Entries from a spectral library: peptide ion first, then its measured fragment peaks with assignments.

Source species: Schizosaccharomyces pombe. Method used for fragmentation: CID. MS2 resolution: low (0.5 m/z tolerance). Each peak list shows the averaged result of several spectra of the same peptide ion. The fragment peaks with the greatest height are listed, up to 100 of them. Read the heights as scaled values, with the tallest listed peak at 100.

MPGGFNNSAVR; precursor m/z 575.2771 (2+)
175.2 5 y1
181.1 1
212.1 1
228.9 2
255.2 2
259.2 1
267.3 1
272.1 1
274.3 2
286.0 2
343.3 1
345.6 3
348.3 2
359.2 2
400.0 1
410.2 1
411.3 1
414.4 2
428.3 1
431.7 1
432.5 3
443.4 6
444.2 2
452.9 3
460.2 3
461.3 3
467.8 1
473.4 1
478.5 1
485.3 1
490.3 3 b5
492.6 1
501.1 4
502.4 2
510.0 100 y10(2+)
511.3 3
512.0 2
513.0 2
514.5 5
515.4 2
522.3 1
529.2 3 y5-NH3
531.2 5
539.1 5
540.3 4
543.2 2
544.9 2
546.3 6 y5
547.4 2 y5 isotope
549.4 1
550.0 1
551.8 4
552.7 5
553.9 4
556.3 22
557.3 26
558.3 20
559.4 2
560.2 3
565.1 18
565.5 13
566.6 15 precursor-H2O(2+)
604.2 2
660.4 9 y6
661.5 2 y6 isotope
789.2 1
807.4 6 y7
808.4 1 y7 isotope
843.3 1
864.3 4
865.4 1
876.4 1
886.5 2
921.5 19 y9
922.4 7 y9 isotope
934.5 1
957.3 1
958.4 3 b10-NH3
975.3 3 b10
1001.4 1
1018.5 12 y10
1019.4 5 y10 isotope
Estimated probability: 99%

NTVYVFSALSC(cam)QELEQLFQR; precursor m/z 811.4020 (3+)
303.2 19 y2
416.1 11
450.4 61 y3
517.3 16
563.3 42 y4
572.5 13
577.2 22
601.2 13
676.0 14 y10(2+)
691.4 51 y5
692.9 13
706.2 27
708.1 11
710.8 19
719.3 30 y11(2+)
724.3 13 b6
731.1 17
735.8 21
736.6 18
743.6 20
746.2 11
747.2 17
750.4 21 b13(2+)
773.4 27
775.4 44
776.4 46
780.0 12
781.9 18
782.2 22
846.3 13
854.8 15
855.6 21
859.9 14
861.9 11
862.8 13
865.4 16
871.7 11 b15(2+)
884.7 13
891.4 22
893.7 38
901.3 16
905.7 14
911.0 15
915.6 39
919.6 34
923.4 17
926.6 18
927.6 21
928.5 47 y15(2+)
929.2 18
930.4 11
932.6 20
933.5 18
941.5 20
949.3 11
950.9 22
953.3 22
959.9 28
968.6 21
970.4 38
977.3 14
978.3 45 y16(2+)
983.0 27
988.4 30
992.0 78 b17(2+)
992.7 34
995.0 42
995.9 37
998.6 19
1000.4 11
1003.3 15
1007.2 21
1009.1 13
1010.1 100
1011.1 35
1013.5 21
1042.1 14
1043.3 21
1044.4 13
1047.9 17
1050.7 57
1056.5 35
1059.7 100 y17(2+)
1060.6 14
1062.8 12 y8
1065.6 67 b18(2+)
1066.5 14
1067.2 10
1080.8 19
1082.3 21
1100.0 34
1109.0 55 y18(2+)
1118.3 15
1130.1 32
1147.2 14
1185.3 20
1236.2 11
1314.4 11
1349.6 17
1392.0 14
Estimated probability: 99%

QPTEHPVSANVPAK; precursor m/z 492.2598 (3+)
169.1 6
181.1 7
197.0 5
209.1 11 b2-NH3
306.2 5
310.4 5
315.2 30 y3
343.6 12
354.5 11
363.5 8
368.4 5
372.4 59
373.0 14
386.4 24 b7-H2O(2+)
387.4 7
405.6 6
411.4 14
412.3 8
414.6 8
417.5 21
420.7 5
421.4 11
422.5 10
428.0 7
429.4 15
430.7 11
433.0 7
436.2 7
438.5 13
439.1 10
442.0 72 y9(2+)
442.9 10
445.6 12
447.8 7
449.4 28
449.9 11
451.8 8
454.0 15
456.5 23
457.3 18
460.3 19
462.2 10
463.2 7
465.5 10
466.2 6
499.8 5
502.9 5
510.4 29 y10(2+) or y5-H2O
511.5 5
514.3 7
518.2 5
522.3 18
527.5 6
528.4 26 y5
536.4 6
537.8 5
543.3 5
546.0 7
547.4 10
548.3 6
552.5 6
554.6 6
556.3 5
557.3 9
558.2 8
563.5 10
566.1 19
568.1 8
570.8 6
572.0 30 b11-H2O(2+)
572.8 10
575.1 100 y11(2+)
576.3 22
577.2 8
581.3 14
584.1 5
585.5 8
590.1 10
596.7 6
598.5 32
599.4 19 y6
600.4 10 y6 isotope
604.1 6
606.5 7
617.1 12
625.5 93 y12(2+)
626.3 5
656.3 5
669.3 9
680.6 6
686.4 80 y7
687.4 23 y7 isotope
688.1 5
729.3 9
730.0 6
754.5 6
772.3 12
785.5 9 y8
841.4 6
882.5 11 y9
Estimated probability: 99%

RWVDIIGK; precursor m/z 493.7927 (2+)
147.3 2 y1
186.1 9
187.2 4
204.1 24 y2
235.2 11
248.4 2
260.3 3
299.3 19 y3-H2O
317.4 12 y3
329.8 2
348.4 3
361.4 3
362.5 2
366.4 3
377.4 2
379.3 2
386.3 3
389.2 4
395.2 3
414.3 3 a3
421.0 2
427.0 4
428.3 6
430.4 51 y4
431.5 11 y4 isotope
440.5 2
441.5 2
442.3 4 b3
443.5 2
445.1 7
449.7 2
452.0 3
459.4 2
460.3 2
462.3 9
464.3 6
464.7 2
467.5 3
507.3 3
523.6 2
526.9 3
540.2 7
541.4 2
545.4 4 y5
546.6 2 y5 isotope
555.8 5
557.3 100 b4
558.3 24 b4 isotope
559.2 2
560.3 5
562.0 3
568.5 2
572.7 2
575.4 2
576.9 6
581.8 3
583.3 6
584.6 4
588.3 4
591.7 4
592.6 4
595.4 16
596.3 4
600.4 10
601.8 7
608.6 17
610.4 4
611.3 2
614.6 16
625.3 8
626.6 2
628.5 3
644.6 3 y6
649.0 2
652.5 3 b5-H2O
653.4 4
669.5 3
670.5 58 b5
671.5 17 b5 isotope
673.8 4
675.0 2
687.5 47
705.0 3
713.5 6
740.5 2
755.6 12 a6
756.6 6
766.6 4 b6-NH3
783.6 83 b6
784.6 33 b6 isotope
800.6 19
812.8 3
823.4 2
830.6 6 y7
831.7 3 y7 isotope
840.6 36 b7
841.6 15 b7 isotope
858.6 13
859.6 6
927.7 2
Estimated probability: 99%

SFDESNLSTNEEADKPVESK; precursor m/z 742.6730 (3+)
235.2 3 b2
331.9 2
350.1 3 b3
416.4 1
421.2 1
451.6 2
461.4 3
479.3 4 b4
502.1 4
512.6 2
515.3 4
523.2 3
531.3 1
532.9 1
541.6 1
548.3 2
559.4 2
563.2 1
625.2 2
645.2 2
648.8 2
652.4 3
659.5 3
662.2 3 b6-H2O
673.4 1
674.3 6
675.3 2
676.4 4
678.3 4
681.7 2
687.7 2
688.7 3
689.8 11
691.0 4
693.6 2
698.5 2
699.5 5
703.5 8
706.4 4
707.9 17
709.4 4
711.0 13
711.7 8
712.4 3
713.9 5
717.4 36 y13(2+)
718.3 11
720.8 5
721.7 11
724.6 13
725.5 12
727.2 5
731.2 19
731.9 3
733.6 21
734.4 6
758.4 3
759.5 2
773.9 9 y14(2+)
774.5 13
775.3 4
776.5 4
777.5 1
793.5 4 b7
794.5 5
822.5 1
831.2 16 y15(2+)
832.4 3
851.5 3
866.4 3
867.6 3
869.0 3
874.6 40 y16(2+)
875.5 10
902.6 2
917.6 1
939.1 14 y17(2+)
940.1 5
988.3 10
988.8 3
996.7 100 y18(2+)
997.5 28
Estimated probability: 99%

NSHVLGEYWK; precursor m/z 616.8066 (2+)
209.1 3
237.1 6
258.0 5
274.3 4
286.2 3
291.1 4
303.1 7
304.0 3
321.2 7 b3-H2O
322.2 6
324.3 2
332.3 5
333.3 4
339.2 11 b3
340.3 2
350.1 3
373.2 2
385.2 2
386.1 3
410.3 3 a4
414.2 4
420.2 3 b4-H2O
421.3 7 b4-NH3
422.1 2 b4-NH3 isotope
429.3 4
438.3 18 b4
439.4 2 b4 isotope
447.3 15
453.3 2
458.1 2
468.5 15
485.1 49
486.3 3
494.6 2
496.3 13 y3
497.3 3 y3 isotope
507.5 2
514.0 2
516.5 100 y8(2+)
517.2 3
523.4 2
531.8 2
533.2 3 b5-H2O
534.3 5 b5-NH3
535.5 2
536.7 3
541.5 2
543.7 2
550.1 5
551.2 13 b5
552.3 4 b5 isotope
555.9 6
560.1 9 y9(2+)
573.0 2
575.7 9
576.3 5
579.3 7
580.4 8 a6
581.6 5
582.4 3
584.6 13
585.5 2
586.4 2
587.7 2
589.1 3
590.0 8
590.8 8
591.5 5
592.1 2
653.5 2
669.3 3
671.2 2
682.4 37 y5
683.3 12 y5 isotope
699.1 3
709.6 3
712.7 2
719.3 3 b7-H2O
720.3 3
737.5 7 b7
738.3 4
743.4 2
769.3 2
778.6 3
795.3 69 y6
796.3 27 y6 isotope
818.7 2
855.4 2
882.7 2
883.5 5 b8-NH3
885.5 2
894.4 38 y7
895.6 15 y7 isotope
900.4 8 b8
901.6 4 b8 isotope
1031.4 7
1032.7 3
1069.5 3 b9-NH3
1086.5 6 b9
1087.6 3 b9 isotope
Estimated probability: 99%